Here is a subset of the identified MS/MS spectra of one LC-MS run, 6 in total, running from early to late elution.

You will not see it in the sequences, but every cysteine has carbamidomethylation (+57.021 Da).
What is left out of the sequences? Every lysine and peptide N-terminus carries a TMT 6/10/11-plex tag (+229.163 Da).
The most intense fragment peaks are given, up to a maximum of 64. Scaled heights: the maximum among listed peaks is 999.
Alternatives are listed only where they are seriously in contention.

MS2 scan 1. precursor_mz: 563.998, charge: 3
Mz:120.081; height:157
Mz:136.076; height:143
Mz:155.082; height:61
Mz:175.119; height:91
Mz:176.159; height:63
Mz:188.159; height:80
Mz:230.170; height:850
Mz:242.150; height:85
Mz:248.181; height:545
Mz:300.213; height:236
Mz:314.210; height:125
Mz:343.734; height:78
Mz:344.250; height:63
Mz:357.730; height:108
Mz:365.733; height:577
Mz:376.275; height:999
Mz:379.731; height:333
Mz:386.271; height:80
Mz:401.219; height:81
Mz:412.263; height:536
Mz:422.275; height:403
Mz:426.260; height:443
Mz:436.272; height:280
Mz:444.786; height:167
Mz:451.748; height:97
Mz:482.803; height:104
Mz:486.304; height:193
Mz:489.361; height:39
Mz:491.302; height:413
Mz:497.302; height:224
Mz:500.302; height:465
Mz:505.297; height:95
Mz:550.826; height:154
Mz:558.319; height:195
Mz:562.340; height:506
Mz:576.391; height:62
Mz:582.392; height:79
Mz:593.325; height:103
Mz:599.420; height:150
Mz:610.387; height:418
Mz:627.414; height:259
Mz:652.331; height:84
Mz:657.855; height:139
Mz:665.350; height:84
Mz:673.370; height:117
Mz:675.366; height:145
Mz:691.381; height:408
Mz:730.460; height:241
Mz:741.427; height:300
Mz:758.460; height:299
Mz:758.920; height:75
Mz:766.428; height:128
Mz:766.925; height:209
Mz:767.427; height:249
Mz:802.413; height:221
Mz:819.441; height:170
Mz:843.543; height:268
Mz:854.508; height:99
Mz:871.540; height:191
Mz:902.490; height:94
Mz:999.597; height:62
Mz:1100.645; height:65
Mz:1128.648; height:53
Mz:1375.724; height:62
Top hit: RAGLMLQEADK (firm)
Peak assignments: 230.170 intact tag; 242.150 LQ internal; 314.210 b4++; 376.275 y1; 379.731 b5++; 386.271 b1; 401.219 y5-H2O++; 436.272 b6++; 491.302 y2; 497.302 b3-NH3; 500.302 b7++; 558.319 parent-NH3+++; 562.340 y3; 599.420 a4; 610.387 b4-NH3; 627.414 b4; 657.855 b10++; 673.370 y4-H2O; 691.381 y4; 730.460 a5; 741.427 b5-NH3; 758.460 b5; 802.413 y5-NH3; 819.441 y5; 843.543 a6; 854.508 b6-NH3; 871.540 b6; 999.597 b7; 1100.645 a8; 1128.648 b8

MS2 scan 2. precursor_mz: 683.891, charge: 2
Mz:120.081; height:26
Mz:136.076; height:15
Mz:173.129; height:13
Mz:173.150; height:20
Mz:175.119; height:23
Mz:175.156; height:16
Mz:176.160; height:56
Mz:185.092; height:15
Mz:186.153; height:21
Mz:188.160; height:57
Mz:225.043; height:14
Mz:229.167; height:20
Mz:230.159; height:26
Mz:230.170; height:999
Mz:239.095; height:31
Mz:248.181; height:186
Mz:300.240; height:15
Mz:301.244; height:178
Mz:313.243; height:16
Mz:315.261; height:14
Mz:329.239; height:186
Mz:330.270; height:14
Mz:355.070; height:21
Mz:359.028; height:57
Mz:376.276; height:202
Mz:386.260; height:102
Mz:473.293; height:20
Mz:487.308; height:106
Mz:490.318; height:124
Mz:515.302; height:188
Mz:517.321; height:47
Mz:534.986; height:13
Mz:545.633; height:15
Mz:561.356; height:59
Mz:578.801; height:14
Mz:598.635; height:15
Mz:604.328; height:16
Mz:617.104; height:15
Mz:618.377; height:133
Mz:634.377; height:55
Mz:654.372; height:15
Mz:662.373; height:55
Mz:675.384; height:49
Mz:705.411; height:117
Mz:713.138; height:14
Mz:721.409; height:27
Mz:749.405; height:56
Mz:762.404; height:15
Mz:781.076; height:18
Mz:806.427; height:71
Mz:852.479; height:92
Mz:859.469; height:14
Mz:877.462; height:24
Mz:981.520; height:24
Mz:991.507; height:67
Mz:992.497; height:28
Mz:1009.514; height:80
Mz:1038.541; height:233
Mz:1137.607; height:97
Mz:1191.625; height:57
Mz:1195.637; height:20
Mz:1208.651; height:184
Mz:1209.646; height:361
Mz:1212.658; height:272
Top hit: VGEFSGANK (firm)
Peak assignments: 120.081 Imm-F; 230.170 intact tag; 301.244 a1; 329.239 b1; 376.276 y1; 386.260 b2; 473.293 y2-NH3; 487.308 a3; 490.318 y2; 515.302 b3; 561.356 y3; 618.377 y4; 634.377 a4; 662.373 b4; 675.384 parent-NH3++; 705.411 y5; 721.409 a5; 749.405 b5; 806.427 b6; 852.479 y6; 877.462 b7; 981.520 y7; 991.507 b8; 1038.541 y8

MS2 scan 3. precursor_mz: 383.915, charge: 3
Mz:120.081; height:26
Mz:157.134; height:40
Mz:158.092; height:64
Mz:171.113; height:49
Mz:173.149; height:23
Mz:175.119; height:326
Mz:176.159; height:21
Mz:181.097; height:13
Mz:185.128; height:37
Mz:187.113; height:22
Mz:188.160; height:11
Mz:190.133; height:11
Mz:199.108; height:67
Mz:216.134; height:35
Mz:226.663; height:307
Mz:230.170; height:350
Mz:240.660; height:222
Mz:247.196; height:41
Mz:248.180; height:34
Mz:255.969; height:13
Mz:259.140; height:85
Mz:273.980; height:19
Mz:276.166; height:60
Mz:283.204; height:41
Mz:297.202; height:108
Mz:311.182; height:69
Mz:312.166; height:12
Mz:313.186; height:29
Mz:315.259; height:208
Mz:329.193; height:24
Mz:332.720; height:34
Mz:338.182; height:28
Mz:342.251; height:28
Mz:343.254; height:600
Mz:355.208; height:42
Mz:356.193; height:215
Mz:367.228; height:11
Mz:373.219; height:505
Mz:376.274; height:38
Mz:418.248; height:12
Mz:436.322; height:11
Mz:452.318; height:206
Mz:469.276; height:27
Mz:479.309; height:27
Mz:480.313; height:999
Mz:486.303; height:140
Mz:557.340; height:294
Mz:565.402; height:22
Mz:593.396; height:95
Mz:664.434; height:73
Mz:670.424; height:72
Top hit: LHLAIPTR (firm)
Peak assignments: 157.134 LA-CO internal; 158.092 y1-NH3; 171.113 PT-CO internal; 175.119 y1; 181.097 PT-H2O internal; 185.128 LA internal; 187.113 y3++; 199.108 PT internal; 230.170 intact tag; 240.660 b2++; 259.140 y2-NH3; 276.166 y2; 297.202 b3++; 315.259 a1; 332.720 b4++; 343.254 b1; 355.208 y3-H2O; 356.193 y3-NH3; 373.219 y3; 452.318 a2; 469.276 y4-NH3; 479.309 b7-H2O++; 480.313 b2; 486.303 y4; 557.340 y5; 565.402 a3; 593.396 b3; 664.434 b4; 670.424 y6

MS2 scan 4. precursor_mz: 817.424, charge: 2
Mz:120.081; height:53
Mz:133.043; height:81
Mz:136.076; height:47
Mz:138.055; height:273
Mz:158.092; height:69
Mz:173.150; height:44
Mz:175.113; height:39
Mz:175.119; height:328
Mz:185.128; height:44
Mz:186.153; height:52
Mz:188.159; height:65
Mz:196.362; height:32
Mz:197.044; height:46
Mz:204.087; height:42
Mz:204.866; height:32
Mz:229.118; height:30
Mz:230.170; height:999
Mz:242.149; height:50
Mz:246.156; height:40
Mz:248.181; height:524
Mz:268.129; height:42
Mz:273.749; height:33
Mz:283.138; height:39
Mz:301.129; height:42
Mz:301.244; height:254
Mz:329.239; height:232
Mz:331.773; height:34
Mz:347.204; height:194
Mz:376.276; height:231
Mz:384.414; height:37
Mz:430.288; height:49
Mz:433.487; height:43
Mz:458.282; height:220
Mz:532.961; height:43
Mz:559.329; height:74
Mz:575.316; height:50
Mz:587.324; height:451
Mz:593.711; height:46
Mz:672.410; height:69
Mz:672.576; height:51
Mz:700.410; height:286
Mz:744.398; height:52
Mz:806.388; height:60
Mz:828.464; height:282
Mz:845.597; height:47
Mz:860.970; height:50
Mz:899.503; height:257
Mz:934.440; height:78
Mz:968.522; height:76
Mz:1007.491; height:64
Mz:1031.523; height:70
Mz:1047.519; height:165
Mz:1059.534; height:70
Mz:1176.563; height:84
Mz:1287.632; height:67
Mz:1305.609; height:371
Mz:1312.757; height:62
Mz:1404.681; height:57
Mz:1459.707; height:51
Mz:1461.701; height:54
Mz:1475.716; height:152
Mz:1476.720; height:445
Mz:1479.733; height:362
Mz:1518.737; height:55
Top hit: VEELQACVETAR (firm)
Peak assignments: 133.043 Imm-C(cam); 158.092 y1-NH3; 175.119 y1; 229.118 VE internal; 230.170 intact tag; 242.149 LQ internal; 246.156 y2; 301.244 a1; 329.239 b1; 347.204 y3; 430.288 a2; 458.282 b2; 559.329 a3; 575.316 y5; 587.324 b3; 672.410 a4; 700.410 b4; 806.388 y7; 828.464 b5; 899.503 b6; 934.440 y8; 1047.519 y9; 1059.534 b7; 1176.563 y10; 1305.609 y11

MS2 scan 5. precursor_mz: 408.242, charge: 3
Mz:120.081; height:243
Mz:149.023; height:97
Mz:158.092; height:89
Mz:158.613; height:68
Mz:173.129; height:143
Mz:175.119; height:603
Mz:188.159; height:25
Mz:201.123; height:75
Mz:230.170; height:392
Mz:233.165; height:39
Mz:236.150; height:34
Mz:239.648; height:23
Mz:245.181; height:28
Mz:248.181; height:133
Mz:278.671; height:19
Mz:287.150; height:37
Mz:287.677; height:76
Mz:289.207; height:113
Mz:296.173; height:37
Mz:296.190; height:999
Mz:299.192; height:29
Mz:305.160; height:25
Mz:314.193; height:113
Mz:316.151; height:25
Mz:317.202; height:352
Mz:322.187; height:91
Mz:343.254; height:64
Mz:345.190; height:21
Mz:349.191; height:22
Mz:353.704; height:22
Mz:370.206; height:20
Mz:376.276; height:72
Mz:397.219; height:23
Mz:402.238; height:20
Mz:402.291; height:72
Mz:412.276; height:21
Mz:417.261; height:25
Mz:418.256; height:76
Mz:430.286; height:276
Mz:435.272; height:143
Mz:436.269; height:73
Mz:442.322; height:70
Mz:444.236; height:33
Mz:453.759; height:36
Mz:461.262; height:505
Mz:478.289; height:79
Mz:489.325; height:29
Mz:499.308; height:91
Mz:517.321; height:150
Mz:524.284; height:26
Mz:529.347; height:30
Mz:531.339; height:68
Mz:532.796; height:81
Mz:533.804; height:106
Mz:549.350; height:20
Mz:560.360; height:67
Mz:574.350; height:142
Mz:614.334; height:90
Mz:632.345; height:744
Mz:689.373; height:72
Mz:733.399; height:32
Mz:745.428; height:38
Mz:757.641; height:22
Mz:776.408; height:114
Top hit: SLSDLFRR (firm)
Peak assignments: 120.081 Imm-F; 158.092 y1-NH3; 173.129 LS-CO internal; 175.119 y1; 201.123 LS internal; 230.170 intact tag; 239.648 y3++; 287.677 y4-NH3++; 289.207 a1; 296.190 y4++; 314.193 y2-NH3; 316.151 LSD internal; 317.202 b1; 345.190 y5-NH3++; 353.704 y5++; 397.219 y6++; 402.238 parent-H2O+++; 402.291 a2; 412.276 b2-H2O; 417.261 LFR internal; 430.286 b2; 453.759 y7++; 461.262 y3-NH3; 478.289 y3; 489.325 a3; 499.308 b3-H2O; 517.321 b3; 574.350 y4-NH3; 614.334 b4-H2O; 632.345 b4; 689.373 y5-NH3; 745.428 b5; 776.408 y6-NH3

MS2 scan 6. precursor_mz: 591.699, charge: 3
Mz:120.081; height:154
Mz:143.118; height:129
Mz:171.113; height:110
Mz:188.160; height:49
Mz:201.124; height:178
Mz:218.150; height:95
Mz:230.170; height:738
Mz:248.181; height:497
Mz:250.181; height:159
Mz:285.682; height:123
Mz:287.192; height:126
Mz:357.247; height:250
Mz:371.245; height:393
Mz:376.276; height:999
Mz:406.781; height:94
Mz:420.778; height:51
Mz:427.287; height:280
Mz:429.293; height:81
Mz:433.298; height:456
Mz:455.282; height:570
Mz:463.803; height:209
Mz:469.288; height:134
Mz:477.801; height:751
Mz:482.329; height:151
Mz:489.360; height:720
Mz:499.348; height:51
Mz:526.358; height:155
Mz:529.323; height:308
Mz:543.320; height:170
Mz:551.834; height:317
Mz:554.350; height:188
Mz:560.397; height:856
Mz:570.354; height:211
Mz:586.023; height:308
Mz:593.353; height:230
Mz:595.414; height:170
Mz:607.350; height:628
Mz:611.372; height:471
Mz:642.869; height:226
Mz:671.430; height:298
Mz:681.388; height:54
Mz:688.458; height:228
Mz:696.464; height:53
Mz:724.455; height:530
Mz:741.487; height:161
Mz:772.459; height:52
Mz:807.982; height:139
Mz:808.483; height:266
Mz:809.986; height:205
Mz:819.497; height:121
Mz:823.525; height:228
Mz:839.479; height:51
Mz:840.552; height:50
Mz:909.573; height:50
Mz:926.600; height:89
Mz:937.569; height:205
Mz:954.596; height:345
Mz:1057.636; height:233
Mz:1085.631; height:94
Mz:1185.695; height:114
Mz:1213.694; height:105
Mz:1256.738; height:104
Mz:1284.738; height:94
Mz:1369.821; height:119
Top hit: LRLEVNMQALK (firm)
Peak assignments: 230.170 intact tag; 250.181 b2++; 371.245 b4++; 376.276 y1; 420.778 b5++; 469.288 b6-NH3++; 477.801 b6++; 482.329 b2-NH3; 489.360 y2; 543.320 b7++; 560.397 y3; 586.023 parent-NH3+++; 595.414 b3-NH3; 607.350 b8++; 642.869 b9++; 671.430 y4-NH3; 688.458 y4; 724.455 b4-NH3; 741.487 b4; 819.497 y5; 823.525 b5-NH3; 840.552 b5; 926.600 a6; 937.569 b6-NH3; 954.596 b6; 1057.636 a7; 1085.631 b7; 1185.695 a8; 1213.694 b8; 1256.738 a9; 1284.738 b9

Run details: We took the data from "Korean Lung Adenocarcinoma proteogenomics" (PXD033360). Organism: Homo sapiens. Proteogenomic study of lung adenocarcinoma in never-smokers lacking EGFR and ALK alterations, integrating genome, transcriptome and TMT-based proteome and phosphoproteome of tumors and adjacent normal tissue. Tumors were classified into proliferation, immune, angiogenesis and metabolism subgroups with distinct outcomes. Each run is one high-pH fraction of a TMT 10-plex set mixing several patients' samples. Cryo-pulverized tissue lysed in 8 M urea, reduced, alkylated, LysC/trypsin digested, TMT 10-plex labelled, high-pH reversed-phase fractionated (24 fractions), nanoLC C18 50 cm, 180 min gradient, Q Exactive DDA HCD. The sample: material: lung tissue; clinical group: never-smoker lung adenocarcinoma without EGFR or ALK alteration; extract: tryptic peptides, high-pH reversed-phase fraction, global proteome; fraction: 23. Protease: trypsin. Note that the data were acquired on Q Exactive with HCD fragmentation.